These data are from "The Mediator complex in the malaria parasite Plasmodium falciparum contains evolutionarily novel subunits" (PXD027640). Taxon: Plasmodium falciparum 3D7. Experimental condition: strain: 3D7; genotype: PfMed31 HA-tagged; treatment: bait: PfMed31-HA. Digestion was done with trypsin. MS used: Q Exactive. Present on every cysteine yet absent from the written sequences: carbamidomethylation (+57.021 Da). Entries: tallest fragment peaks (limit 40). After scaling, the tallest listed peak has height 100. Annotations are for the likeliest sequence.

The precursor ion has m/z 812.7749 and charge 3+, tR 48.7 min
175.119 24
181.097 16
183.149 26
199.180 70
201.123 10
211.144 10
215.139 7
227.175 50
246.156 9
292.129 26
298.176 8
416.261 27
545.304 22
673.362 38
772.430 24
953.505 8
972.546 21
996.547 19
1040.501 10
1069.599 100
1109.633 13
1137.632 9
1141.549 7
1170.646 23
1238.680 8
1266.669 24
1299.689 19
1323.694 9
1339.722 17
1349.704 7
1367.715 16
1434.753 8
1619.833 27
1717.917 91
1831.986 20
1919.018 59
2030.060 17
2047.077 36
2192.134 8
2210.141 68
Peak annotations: nothing assigned
First choice: unidentified
Neutral mass: 2435.303 Da